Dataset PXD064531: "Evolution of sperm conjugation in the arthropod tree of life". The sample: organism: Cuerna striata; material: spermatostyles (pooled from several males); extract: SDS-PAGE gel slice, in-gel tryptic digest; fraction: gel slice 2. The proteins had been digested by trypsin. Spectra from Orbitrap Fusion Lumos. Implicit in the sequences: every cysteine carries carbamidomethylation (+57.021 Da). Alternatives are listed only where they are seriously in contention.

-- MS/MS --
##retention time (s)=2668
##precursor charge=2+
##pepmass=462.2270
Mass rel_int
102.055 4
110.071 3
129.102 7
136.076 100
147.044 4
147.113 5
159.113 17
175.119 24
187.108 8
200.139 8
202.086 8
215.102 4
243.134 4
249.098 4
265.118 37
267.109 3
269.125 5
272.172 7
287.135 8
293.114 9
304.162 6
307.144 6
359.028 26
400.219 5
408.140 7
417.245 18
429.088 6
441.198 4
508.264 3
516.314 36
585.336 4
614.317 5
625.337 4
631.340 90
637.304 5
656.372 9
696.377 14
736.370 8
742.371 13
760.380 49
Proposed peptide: YEDVIER
Assignment confidence: almost certain, 99%
Theoretical neutral mass: 922.4396 Da | Intensity explained: 73% | Bond coverage: 6 of 6
Peak annotations:
  175.119 y1
  304.162 y2
  417.245 y3
  516.314 y4
  631.340 y5
  760.380 y6
  293.114 b2
  408.140 b3
  287.135 y2-17
  400.219 y3-17
  614.317 y5-17
  742.371 y6-18
  265.118 a2
  187.108 internal DV-28
  215.102 internal DV
  243.134 internal IE
  102.055 immonium E
  136.076 immonium Y